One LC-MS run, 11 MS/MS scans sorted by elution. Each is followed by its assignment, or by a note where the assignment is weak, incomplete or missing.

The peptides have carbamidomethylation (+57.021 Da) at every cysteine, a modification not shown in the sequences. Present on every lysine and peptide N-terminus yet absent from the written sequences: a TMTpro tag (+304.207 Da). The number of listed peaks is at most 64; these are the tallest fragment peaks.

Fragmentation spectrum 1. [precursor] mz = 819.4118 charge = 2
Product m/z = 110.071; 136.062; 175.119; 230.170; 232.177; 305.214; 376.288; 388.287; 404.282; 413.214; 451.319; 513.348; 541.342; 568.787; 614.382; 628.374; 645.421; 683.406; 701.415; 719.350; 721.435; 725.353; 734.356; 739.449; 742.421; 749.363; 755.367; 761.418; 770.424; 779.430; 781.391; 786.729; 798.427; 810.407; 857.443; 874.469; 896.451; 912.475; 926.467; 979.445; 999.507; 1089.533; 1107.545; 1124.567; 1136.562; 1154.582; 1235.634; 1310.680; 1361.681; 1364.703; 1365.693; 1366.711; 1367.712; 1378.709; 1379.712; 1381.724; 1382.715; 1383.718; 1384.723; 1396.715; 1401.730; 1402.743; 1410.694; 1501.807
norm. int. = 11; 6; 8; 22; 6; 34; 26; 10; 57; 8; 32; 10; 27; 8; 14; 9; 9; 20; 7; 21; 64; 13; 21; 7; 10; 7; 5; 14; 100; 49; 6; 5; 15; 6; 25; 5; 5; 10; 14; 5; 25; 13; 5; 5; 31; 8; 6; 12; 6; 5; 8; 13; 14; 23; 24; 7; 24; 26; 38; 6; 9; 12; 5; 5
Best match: VHSNDS(+79.97)YK, 0.99
Modifications: phosphorylation on S6; Molecular formula: C56[13C]14H111N14[15N]4O24P; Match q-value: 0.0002; Precursor neutral mass: 1636.809 Da
Fragment assignments: y1+ 451.32 | y2+ 614.38 | b1+ 404.28 | b2+ 541.34 | b3+ 628.37 | b4+ 742.42 | b5+ 857.44 | y3-H3PO4+ 683.41 | y4-H3PO4+ 798.43 | y5-H3PO4+ 912.48 | y6-H3PO4+ 999.51 | y7-H3PO4+ 1136.56 | y7-H3PO4++ 568.79 | b6-H3PO4+ 926.47 | b7-H3PO4+ 1089.53 | a1+ 376.29 | a2+ 513.35 | prec-H3PO4++ 770.42 | prec-H2O++ 810.41 | immonium H 110.07 | intact tag 305.21

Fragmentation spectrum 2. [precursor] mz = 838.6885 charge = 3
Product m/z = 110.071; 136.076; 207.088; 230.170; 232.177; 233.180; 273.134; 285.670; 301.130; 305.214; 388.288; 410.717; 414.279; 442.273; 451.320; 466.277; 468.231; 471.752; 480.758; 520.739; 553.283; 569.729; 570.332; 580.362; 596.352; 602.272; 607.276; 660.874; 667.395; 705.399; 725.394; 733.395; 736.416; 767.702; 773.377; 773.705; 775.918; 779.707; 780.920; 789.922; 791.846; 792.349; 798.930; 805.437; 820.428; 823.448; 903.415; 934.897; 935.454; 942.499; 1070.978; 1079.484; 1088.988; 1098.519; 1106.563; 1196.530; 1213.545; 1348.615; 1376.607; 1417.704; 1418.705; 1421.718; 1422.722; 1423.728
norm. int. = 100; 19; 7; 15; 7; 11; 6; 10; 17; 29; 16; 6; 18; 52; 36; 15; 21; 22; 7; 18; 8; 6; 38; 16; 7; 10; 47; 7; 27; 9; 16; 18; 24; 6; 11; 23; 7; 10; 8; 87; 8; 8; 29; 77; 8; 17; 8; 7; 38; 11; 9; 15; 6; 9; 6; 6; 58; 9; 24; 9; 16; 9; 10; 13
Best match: HQYSDYDYHS(+79.97)S(+79.97)SEK, 0.95
Modifications: phosphorylation on S10 and phosphorylation on S11; Molecular formula: C91[13C]14H152N22[15N]4O41P2; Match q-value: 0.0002; Precursor neutral mass: 2513.044 Da
Fragment assignments: y1+ 451.32 | y2+ 580.36 | y3+ 667.40 | y6++ 569.73 | b1+ 442.27 | b2+ 570.33 | b2++ 285.67 | b3+ 733.40 | b4+ 820.43 | b4++ 410.72 | b5+ 935.45 | b5++ 468.23 | b6+ 1098.52 | b7+ 1213.55 | b7++ 607.28 | b8+ 1376.61 | y4-H3PO4+ 736.42 | y5-H3PO4+ 903.42 | y6-H3PO4++ 520.74 | y7-H3PO4++ 602.27 | b10-H3PO4++ 791.85 | a1+ 414.28 | a3+ 705.40 | a8+ 1348.62 | int. YH-CO 273.13 | int. YH 301.13 | immonium H 110.07 | immonium Y 136.08 | intact tag 305.21 | b10-H3PO4++ isotope 792.35

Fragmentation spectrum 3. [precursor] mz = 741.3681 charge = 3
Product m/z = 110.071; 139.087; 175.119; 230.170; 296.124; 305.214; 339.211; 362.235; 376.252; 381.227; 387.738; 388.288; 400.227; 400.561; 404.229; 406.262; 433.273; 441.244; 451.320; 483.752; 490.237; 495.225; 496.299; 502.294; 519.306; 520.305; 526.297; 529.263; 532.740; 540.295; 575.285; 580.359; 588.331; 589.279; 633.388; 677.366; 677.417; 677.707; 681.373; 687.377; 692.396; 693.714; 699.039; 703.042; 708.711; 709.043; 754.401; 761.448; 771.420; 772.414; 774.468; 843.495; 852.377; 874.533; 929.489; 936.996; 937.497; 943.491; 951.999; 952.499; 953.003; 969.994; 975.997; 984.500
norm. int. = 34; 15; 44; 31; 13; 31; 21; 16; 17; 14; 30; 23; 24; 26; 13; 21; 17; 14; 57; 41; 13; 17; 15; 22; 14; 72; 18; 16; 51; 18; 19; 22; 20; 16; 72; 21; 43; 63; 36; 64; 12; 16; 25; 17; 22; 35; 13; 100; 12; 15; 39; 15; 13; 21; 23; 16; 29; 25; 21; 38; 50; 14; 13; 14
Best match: AGSLQLSSM(+15.99)SAGNSS(+79.97)LRR, 0.40 or AGSLQLSSM(+15.99)SAGNS(+79.97)SLRR, 0.40 or AGSLQLSSM(+15.99)S(+79.97)AGNSSLRR, 0.05 or AGSLQLS(+79.97)SM(+15.99)SAGNSSLRR, 0.05
Precursor neutral mass: 2221.082 Da
Fragment assignments under the best match: y1+ 175.12 | b1+ 376.25 | b2+ 433.27 | b3+ 520.31 | b4+ 633.39 | b5+ 761.45 | b6+ 874.53 | y7-H3PO4+ 771.42 | y7-NH3+ 852.38 | y9-H3PO4+ 929.49 | b3-H2O+ 502.29 | prec-H3PO4+++ 708.71 | intact tag 305.21 | prec-H3PO4+++ isotope 709.04

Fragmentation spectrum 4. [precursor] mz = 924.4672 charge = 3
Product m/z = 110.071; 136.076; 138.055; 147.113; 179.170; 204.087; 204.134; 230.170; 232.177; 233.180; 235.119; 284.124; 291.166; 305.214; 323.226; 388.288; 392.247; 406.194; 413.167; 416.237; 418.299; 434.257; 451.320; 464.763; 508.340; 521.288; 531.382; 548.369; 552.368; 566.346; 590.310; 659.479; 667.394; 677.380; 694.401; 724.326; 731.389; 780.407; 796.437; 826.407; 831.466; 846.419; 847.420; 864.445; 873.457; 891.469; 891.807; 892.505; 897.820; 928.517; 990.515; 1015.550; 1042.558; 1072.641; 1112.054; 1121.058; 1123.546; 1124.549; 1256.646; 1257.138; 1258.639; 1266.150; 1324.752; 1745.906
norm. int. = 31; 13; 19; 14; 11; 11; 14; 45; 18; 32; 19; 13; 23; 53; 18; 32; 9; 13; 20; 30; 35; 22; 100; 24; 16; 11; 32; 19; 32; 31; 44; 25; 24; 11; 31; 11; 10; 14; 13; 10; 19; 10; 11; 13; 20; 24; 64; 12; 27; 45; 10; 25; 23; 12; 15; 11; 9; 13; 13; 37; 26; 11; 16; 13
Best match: SES(+79.97)PFRETEPLVSPHQDK, 0.99
Modifications: phosphorylation on S3; Molecular formula: C106[13C]14H190N27[15N]4O41P; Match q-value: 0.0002; Precursor neutral mass: 2770.380 Da
Fragment assignments: y1+ 451.32 | y2+ 566.35 | y3+ 694.40 | y4+ 831.47 | y4++ 416.24 | y5+ 928.52 | y5++ 464.76 | y6+ 1015.55 | y9+ 1324.75 | y15++ 1042.56 | b1+ 392.25 | b2+ 521.29 | b9++ 724.33 | y3-NH3+ 677.38 | b3-H3PO4+ 590.31 | b11-H3PO4++ 780.41 | b13-H3PO4+ 1745.91 | b13-H3PO4++ 873.46 | b17-H3PO4++ 1112.05 | prec-H3PO4+++ 891.81 | int. PH 235.12 | immonium H 110.07 | intact tag 305.21

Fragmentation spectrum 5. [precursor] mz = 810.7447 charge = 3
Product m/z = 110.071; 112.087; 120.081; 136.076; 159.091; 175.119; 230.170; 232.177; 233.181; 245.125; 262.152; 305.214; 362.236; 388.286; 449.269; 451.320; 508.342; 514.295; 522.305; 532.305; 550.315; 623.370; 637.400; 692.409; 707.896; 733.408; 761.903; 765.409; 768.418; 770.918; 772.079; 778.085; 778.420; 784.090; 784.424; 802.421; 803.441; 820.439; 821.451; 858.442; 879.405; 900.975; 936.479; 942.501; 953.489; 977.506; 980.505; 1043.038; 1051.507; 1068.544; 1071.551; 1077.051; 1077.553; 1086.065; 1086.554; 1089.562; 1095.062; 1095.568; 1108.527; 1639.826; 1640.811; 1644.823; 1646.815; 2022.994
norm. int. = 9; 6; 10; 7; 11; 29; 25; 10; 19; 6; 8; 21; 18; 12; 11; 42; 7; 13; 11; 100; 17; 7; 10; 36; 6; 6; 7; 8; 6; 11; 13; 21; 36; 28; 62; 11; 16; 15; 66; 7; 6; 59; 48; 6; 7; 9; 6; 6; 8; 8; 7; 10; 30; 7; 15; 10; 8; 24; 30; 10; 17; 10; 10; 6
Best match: GST(+79.97)PYKGDDEGIFISR, 0.90 or GSTPY(+79.97)KGDDEGIFISR, 0.05
Modifications: phosphorylation on T3; Molecular formula: C92[13C]14H167N22[15N]4O36P; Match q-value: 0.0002; Precursor neutral mass: 2429.212 Da
Fragment assignments under the best match: y1+ 175.12 | y2+ 262.15 | y4+ 522.31 | y6+ 692.41 | y7+ 821.45 | y8+ 936.48 | y9+ 1051.51 | y10+ 1108.53 | y11++ 770.92 | y13++ 900.98 | b1+ 362.24 | b2+ 449.27 | y2-NH3+ 245.13 | y7-H2O+ 803.44 | y14-H3PO4++ 942.50 | b3-H3PO4+ 532.31 | prec-H3PO4+++ 778.09 | int. YKGD 768.42 | int. PYKGDD 980.51 | immonium R-NH3 112.09 | immonium F 120.08 | immonium Y 136.08 | intact tag 305.21 | prec-H3PO4+++ isotope 778.42

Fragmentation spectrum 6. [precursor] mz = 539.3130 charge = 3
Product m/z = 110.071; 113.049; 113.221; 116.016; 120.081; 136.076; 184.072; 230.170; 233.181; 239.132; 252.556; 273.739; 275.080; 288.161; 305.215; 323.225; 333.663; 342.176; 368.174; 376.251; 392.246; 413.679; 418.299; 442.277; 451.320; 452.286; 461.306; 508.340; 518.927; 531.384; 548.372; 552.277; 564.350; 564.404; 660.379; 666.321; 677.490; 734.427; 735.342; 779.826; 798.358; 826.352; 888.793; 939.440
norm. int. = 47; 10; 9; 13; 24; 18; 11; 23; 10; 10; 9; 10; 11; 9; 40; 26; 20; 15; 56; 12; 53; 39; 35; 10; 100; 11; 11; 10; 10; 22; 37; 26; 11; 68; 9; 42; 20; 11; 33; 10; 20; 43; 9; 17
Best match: SCNCLLLK, 0.99
Modifications: only the fixed ones; Molecular formula: C57[13C]14H124N14[15N]4O19S2; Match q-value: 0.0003; Precursor neutral mass: 1614.917 Da
Fragment assignments: y1+ 451.32 | y2+ 564.40 | y3+ 677.49 | b1+ 392.25 | b2+ 552.28 | b3+ 666.32 | b4+ 826.35 | b5+ 939.44 | a4+ 798.36 | intact tag 305.22

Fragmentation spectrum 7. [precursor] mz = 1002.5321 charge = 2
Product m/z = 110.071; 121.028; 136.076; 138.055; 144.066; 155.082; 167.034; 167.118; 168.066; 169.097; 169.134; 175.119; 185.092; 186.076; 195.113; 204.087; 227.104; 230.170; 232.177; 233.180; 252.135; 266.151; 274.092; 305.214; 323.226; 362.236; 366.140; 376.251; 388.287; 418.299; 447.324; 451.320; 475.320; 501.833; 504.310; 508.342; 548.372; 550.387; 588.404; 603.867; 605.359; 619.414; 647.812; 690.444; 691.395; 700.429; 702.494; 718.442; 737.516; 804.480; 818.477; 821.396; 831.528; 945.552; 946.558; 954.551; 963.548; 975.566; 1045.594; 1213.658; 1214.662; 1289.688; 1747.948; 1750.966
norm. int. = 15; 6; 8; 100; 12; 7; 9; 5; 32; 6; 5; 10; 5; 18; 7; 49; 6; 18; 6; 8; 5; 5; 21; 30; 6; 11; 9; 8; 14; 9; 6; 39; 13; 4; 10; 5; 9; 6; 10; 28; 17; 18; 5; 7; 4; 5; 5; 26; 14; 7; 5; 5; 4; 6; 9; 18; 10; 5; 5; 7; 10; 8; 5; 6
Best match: GILLEDGSES(+79.97)PAK, 0.70 or GILLEDGS(+79.97)ESPAK, 0.20
Precursor neutral mass: 2003.050 Da
Fragment assignments under the best match: y1+ 451.32 | y3+ 619.41 | b1+ 362.24 | b2+ 475.32 | b3+ 588.40 | b6+ 945.55 | a2+ 447.32 | intact tag 305.21

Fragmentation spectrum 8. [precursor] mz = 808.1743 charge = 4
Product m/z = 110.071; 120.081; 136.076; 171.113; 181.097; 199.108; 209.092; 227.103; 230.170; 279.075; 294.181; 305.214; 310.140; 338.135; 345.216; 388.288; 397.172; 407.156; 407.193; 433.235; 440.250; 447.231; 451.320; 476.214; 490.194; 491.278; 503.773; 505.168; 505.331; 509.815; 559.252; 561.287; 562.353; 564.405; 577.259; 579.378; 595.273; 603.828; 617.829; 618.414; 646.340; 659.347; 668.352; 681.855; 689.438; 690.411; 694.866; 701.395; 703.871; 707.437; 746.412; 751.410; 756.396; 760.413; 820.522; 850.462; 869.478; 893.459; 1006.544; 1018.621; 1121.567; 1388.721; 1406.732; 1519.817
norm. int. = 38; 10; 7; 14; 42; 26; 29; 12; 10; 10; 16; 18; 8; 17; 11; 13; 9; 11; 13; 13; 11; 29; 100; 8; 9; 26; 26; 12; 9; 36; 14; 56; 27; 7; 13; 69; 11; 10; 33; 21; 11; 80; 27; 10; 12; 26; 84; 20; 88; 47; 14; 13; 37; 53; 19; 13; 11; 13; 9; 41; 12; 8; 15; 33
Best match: ADQHHLDLTALPT(+79.97)PESTPTLQQK, 0.85 or ADQHHLDLTALPTPEST(+79.97)PTLQQK, 0.10 or ADQHHLDLTALPTPES(+79.97)TPTLQQK, 0.05
Modifications: phosphorylation on T13; Molecular formula: C126[13C]14H228N33[15N]4O47P; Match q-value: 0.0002; Precursor neutral mass: 3228.668 Da
Fragment assignments under the best match: y1+ 451.32 | y2+ 579.38 | y3+ 707.44 | y4+ 820.52 | y6+ 1018.62 | y6++ 509.82 | b2+ 491.28 | b4+ 756.40 | b5+ 893.46 | b5++ 447.23 | b6+ 1006.54 | b6++ 503.77 | b7+ 1121.57 | b7++ 561.29 | b8++ 617.83 | b9++ 668.35 | b10+ 1406.73 | b10++ 703.87 | b11+ 1519.82 | b11++ 760.41 | y2-NH3+ 562.35 | y3-NH3+ 690.41 | b9-H2O++ 659.35 | b10-H2O+ 1388.72 | b10-H2O++ 694.87 | b11-H2O++ 751.41 | b13-H3PO4++ 850.46 | int. TP-CO 171.11 | int. TP-H2O 181.10 | int. TP 199.11 | int. PE-H2O 209.09 | int. PE 227.10 | int. PT(+79.97) 279.08 | int. PTLQ 440.25 | int. PT(+79.97)PE 505.17 | immonium H 110.07 | intact tag 305.21

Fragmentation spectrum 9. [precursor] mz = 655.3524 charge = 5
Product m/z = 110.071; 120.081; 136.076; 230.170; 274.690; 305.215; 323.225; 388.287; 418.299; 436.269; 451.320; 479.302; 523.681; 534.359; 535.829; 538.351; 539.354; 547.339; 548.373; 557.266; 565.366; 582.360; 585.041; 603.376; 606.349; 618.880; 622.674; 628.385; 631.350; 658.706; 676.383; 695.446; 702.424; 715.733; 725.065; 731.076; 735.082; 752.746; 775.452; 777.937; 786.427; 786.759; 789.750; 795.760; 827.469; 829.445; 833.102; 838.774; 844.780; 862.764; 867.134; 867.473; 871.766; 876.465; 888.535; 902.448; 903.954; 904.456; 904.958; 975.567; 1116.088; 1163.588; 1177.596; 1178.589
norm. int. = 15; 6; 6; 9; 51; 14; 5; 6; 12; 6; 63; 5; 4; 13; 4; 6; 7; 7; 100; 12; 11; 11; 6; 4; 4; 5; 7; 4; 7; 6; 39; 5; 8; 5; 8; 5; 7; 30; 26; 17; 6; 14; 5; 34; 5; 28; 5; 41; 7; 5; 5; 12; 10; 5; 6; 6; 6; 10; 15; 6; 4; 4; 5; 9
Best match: LFHVRPVTQGDVY(+79.97)RAETEEIPK, 0.65 or LFHVRPVTQGDVYRAET(+79.97)EEIPK, 0.20
Precursor neutral mass: 3271.726 Da
Fragment assignments under the best match: y1+ 451.32 | y2+ 548.37 | y2++ 274.69 | b1+ 418.30 | b2+ 565.37 | b3+ 702.42 | b5++ 479.30 | b11++ 777.94 | b12++ 827.47 | b17++ 1177.60 | b8-H2O++ 618.88 | immonium H 110.07 | immonium F 120.08 | immonium Y 136.08 | intact tag 305.22

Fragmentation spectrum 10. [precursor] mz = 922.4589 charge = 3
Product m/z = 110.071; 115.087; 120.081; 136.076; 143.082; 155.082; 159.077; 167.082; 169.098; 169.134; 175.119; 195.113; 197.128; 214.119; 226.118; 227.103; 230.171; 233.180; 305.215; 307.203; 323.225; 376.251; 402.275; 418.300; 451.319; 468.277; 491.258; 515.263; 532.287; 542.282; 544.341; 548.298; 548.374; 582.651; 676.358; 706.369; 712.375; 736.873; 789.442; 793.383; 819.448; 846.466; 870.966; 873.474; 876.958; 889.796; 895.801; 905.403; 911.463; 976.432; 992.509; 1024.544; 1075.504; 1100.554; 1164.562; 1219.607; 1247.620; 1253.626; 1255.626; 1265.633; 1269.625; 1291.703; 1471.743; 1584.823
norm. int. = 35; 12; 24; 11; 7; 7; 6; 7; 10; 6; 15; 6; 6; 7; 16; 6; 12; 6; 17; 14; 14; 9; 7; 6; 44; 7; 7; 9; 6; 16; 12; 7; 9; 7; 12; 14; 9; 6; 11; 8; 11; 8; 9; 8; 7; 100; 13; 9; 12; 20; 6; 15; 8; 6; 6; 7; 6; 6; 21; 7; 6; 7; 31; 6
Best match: YFS(+79.97)NERIPPIIEESSSPPYR, 0.99
Modifications: phosphorylation on S3; Molecular formula: C116[13C]7H187N28[15N]2O40P; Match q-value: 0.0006; Precursor neutral mass: 2764.355 Da
Fragment assignments: y1+ 175.12 | y4+ 532.29 | y7+ 793.38 | y10+ 1164.56 | y13+ 1471.74 | y14+ 1584.82 | y15++ 870.97 | y17++ 992.51 | b1+ 468.28 | y4-NH3+ 515.26 | y8-NH3+ 905.40 | y19-H3PO4++ 1100.55 | b6-H3PO4++ 542.28 | b12-H3PO4++ 873.47 | prec-H3PO4+++ 889.80 | immonium F 120.08 | immonium Y 136.08 | intact tag 305.22

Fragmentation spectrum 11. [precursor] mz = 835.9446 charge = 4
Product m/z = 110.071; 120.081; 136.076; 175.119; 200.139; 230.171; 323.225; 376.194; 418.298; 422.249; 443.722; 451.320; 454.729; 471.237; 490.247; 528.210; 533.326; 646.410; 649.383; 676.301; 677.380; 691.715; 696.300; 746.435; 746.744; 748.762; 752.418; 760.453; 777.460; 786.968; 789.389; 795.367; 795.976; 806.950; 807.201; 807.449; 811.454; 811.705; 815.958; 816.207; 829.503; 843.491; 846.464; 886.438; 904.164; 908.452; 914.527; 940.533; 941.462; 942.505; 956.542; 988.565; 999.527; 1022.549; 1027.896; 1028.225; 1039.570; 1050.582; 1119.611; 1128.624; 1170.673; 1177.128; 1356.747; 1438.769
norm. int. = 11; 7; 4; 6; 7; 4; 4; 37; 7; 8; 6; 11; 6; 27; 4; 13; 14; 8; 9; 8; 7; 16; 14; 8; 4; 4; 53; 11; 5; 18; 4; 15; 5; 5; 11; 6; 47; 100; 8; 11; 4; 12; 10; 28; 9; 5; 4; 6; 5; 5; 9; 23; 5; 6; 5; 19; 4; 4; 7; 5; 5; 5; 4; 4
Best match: IDLNLDIS(+79.97)PQRPRPTLQLPLANDGGSR, 0.99
Modifications: phosphorylation on S8; Molecular formula: C135[13C]7H240N41[15N]2O47P; Precursor neutral mass: 3339.749 Da
Fragment assignments: y1+ 175.12 | y4+ 376.19 | y7+ 676.30 | y8+ 789.39 | y9+ 886.44 | y9++ 443.72 | y10+ 999.53 | y14+ 1438.77 | y16++ 846.46 | y19+++ 691.72 | b1+ 418.30 | b2+ 533.33 | b3+ 646.41 | b4+ 760.45 | b6+ 988.57 | b8-H3PO4+ 1170.67 | prec-H3PO4++++ 811.45 | prec-H3PO4++++ isotope 811.71

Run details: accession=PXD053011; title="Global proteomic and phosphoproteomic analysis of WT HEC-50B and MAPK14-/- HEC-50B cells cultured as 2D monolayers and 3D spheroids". The origin of the sample is Homo sapiens. Sample details: strain: HEC-50B; material: cells; time: 12 days culture; extract: phosphopeptides (Fe-NTA enrichment); mixed conditions: wild type and MAPK14 knockout, 2D monolayer and 3D spheroid; fraction: 4. The peptides come from proteins digested with trypsin. Instrument = Orbitrap Exploris 480; fragmentation = HCD.